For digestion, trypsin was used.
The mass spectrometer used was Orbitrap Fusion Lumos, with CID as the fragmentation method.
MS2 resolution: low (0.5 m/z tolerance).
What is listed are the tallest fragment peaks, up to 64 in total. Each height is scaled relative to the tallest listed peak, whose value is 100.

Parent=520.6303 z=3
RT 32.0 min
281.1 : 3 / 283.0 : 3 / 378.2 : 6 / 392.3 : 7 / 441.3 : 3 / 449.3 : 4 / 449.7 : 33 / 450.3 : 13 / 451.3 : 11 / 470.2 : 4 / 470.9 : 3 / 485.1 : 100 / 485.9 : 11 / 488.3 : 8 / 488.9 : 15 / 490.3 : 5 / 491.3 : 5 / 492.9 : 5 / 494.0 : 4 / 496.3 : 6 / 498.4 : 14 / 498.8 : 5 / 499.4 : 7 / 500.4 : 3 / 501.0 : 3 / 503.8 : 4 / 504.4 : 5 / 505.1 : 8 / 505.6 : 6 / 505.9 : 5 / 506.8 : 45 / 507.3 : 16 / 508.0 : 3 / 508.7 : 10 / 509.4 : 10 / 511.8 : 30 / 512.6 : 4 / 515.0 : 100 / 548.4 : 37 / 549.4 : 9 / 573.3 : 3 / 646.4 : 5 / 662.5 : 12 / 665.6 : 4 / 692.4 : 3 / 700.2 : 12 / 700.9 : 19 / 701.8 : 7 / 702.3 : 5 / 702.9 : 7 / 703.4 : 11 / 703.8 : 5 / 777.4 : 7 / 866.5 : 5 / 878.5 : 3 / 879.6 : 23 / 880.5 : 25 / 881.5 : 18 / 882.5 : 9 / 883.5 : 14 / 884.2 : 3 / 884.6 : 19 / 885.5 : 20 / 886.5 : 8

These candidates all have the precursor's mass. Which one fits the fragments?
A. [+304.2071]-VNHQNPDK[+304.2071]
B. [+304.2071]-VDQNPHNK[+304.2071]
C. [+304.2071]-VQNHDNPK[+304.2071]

C, sequence [+304.2071]-VQNHDNPK[+304.2071]. The b and y ion matches total 4 for A, 4 for B and 9 for C.

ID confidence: firm, 99%
Annotation: {"392.3": "b4 2+", "449.7": "b5 2+", "504.4": "a2", "506.8": "b6 2+", "548.4": "y2", "549.4": "y2 13C", "646.4": "b3", "662.5": "y3", "777.4": "y4", "880.5": "b5-H2O"}